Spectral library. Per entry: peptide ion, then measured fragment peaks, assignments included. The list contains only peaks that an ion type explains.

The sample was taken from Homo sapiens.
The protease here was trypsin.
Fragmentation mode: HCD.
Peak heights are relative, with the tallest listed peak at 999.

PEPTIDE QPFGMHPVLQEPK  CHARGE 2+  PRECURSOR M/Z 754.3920
110.072 | 56 (H immonium)
120.082 | 23 (F immonium)
129.103 | 56 (y1-H2O)
130.087 | 16 (y1-NH3)
147.114 | 46 (y1)
205.097 | 12 (internal-FG)
208.109 | 64 (b2-H2O)
209.093 | 18 (b2-NH3)
226.156 | 80 (y2-H2O)
235.119 | 11 (internal-HP)
244.166 | 444 (y2)
258.108 | 13 (internal-QE)
355.200 | 98 (y3-H2O)
356.161 | 25 (b3-NH3)
373.207 | 21 (y3)
413.183 | 119 (b4-NH3)
438.272 | 15 (internal-PVLQ)
438.713 | 18 (b8-H2O++)
473.199 | 10 (internal-FGMH)
474.273 | 39 (y8++)
483.258 | 12 (y4-H2O)
484.243 | 15 (y4-NH3)
495.257 | 19 (b9-H2O++)
501.269 | 28 (y4)
543.239 | 17 (b5-H2O)
544.229 | 18 (b5-NH3)
559.287 | 24 (b10-H2O++)
567.317 | 57 (internal-PVLQE)
568.310 | 31 (y10++)
614.354 | 61 (y5)
623.807 | 40 (b11-H2O++)
641.840 | 39 (y11++)
680.299 | 59 (b6-H2O)
681.284 | 164 (b6-NH3)
690.359 | 26 (y12++)
698.311 | 11 (b6)
713.427 | 23 (y6)
745.387 | 481 (precursor-H2O++)
745.883 | 999 (precursor-NH3++)
778.344 | 12 (b7-NH3)
793.452 | 11 (y7-NH3)
810.475 | 297 (y7)
876.424 | 28 (b8-H2O)
877.409 | 72 (b8-NH3)
929.532 | 18 (y8-H2O)
930.520 | 17 (y8-NH3)
947.533 | 72 (y8)
989.510 | 29 (b9-H2O)
990.494 | 70 (b9-NH3)
1007.518 | 12 (b9)
1078.582 | 11 (y9)
1117.571 | 26 (b10-H2O)
1118.555 | 93 (b10-NH3)
1135.594 | 34 (b10)
1246.610 | 90 (b11-H2O)
1247.598 | 264 (b11-NH3)
1264.627 | 12 (b11)
1282.660 | 47 (y11)
Conf.: 0.99

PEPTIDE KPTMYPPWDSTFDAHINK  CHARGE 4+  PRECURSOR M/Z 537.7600
110.073 | 56 (H immonium)
120.082 | 229 (F immonium)
129.104 | 248 (y1-H2O)
130.088 | 64 (y1-NH3)
136.077 | 182 (Y immonium)
147.115 | 152 (y1)
159.094 | 71 (W immonium)
226.157 | 51 (b2)
261.158 | 70 (y2)
374.244 | 68 (y3)
399.169 | 49 (internal-PWD)
458.244 | 122 (b4)
493.219 | 38 (internal-PTMY)
582.344 | 68 (y5)
603.307 | 49 (b5-H2O)
621.313 | 999 (b5)
718.368 | 60 (b6)
844.442 | 62 (y7)
1032.519 | 48 (y9)
1147.551 | 55 (y10)
1148.548 | 61 (y10 isotope)
Conf.: 0.90

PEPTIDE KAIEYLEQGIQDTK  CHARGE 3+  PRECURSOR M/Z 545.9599
129.103 | 327 (y1-H2O)
130.087 | 90 (y1-NH3)
136.076 | 235 (Y immonium)
143.119 | 155 (internal-GI-CO)
147.114 | 131 (y1)
157.134 | 51 (internal-AI-CO)
171.113 | 44 (internal-GI)
185.129 | 70 (internal-AI)
200.141 | 54 (b2)
213.124 | 43 (b4-NH3++)
215.140 | 69 (internal-IE-CO)
230.151 | 172 (y2-H2O)
240.099 | 207 (internal-EQ-H2O)
242.151 | 59 (internal-IQ)
243.135 | 213 (internal-IE)
244.094 | 150 (internal-QD)
248.162 | 883 (y2)
258.110 | 43 (internal-EQ)
265.119 | 38 (internal-EY-CO)
277.157 | 63 (internal-YL)
293.115 | 56 (internal-EY)
295.214 | 191 (b3-H2O)
299.173 | 103 (internal-QGI)
313.225 | 167 (b3)
314.172 | 67 (internal-AIE)
327.132 | 72 (internal-QDT-H2O)
345.142 | 74 (internal-QDT)
345.180 | 55 (y3-H2O)
357.180 | 40 (internal-IQD)
363.189 | 313 (y3)
386.206 | 50 (y7-H2O++)
388.189 | 53 (internal-IEY-H2O)
406.199 | 205 (internal-IEY)
414.200 | 45 (internal-GIQD)
424.258 | 182 (b4-H2O)
442.268 | 159 (b4)
473.238 | 226 (y4-H2O)
474.224 | 419 (y4-NH3)
477.237 | 64 (internal-AIEY)
491.247 | 351 (y4)
519.284 | 59 (internal-IEYL)
577.338 | 74 (a5)
587.322 | 393 (b5-H2O)
604.334 | 186 (y5)
605.333 | 896 (b5)
643.343 | 53 (y6-H2O)
661.355 | 999 (y6)
690.425 | 77 (a6)
700.407 | 172 (b6-H2O)
718.417 | 538 (b6)
771.403 | 102 (y7-H2O)
772.389 | 499 (y7-NH3)
789.416 | 74 (y7)
829.449 | 45 (b7-H2O)
847.462 | 135 (b7)
900.447 | 88 (y8-H2O)
918.459 | 83 (y8)
1032.543 | 79 (b9)
Conf.: 0.99

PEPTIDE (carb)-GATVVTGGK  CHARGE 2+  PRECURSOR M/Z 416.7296
101.035 | 331 (b1)
129.102 | 222 (y1-H2O)
130.087 | 89 (y1-NH3)
144.077 | 85 (a2)
147.113 | 146 (y1)
159.077 | 11 (internal-TG)
171.149 | 50 (internal-VV-CO)
172.072 | 267 (b2)
173.092 | 16 (y4-NH3++)
173.129 | 342 (internal-TV-CO)
183.113 | 112 (internal-TV-H2O)
186.124 | 51 (y2-H2O)
199.144 | 43 (internal-VV)
201.124 | 206 (internal-TV)
204.135 | 173 (y2)
245.124 | 65 (a3)
255.109 | 380 (b3-H2O)
261.156 | 474 (y3)
273.119 | 103 (b3)
280.674 | 11 (y6++)
300.193 | 33 (internal-TVV)
315.167 | 37 (internal-VTGG)
322.192 | 14 (y7-H2O++)
344.194 | 57 (y4-H2O)
354.178 | 120 (b4-H2O)
357.711 | 93 (y8-H2O++)
362.204 | 746 (y4)
372.188 | 16 (b4)
443.261 | 74 (y5-H2O)
461.272 | 999 (y5)
542.324 | 11 (y6-H2O)
560.340 | 383 (y6)
643.371 | 16 (y7-H2O)
661.388 | 245 (y7)
714.412 | 31 (y8-H2O)
732.424 | 37 (y8)
Conf.: 0.99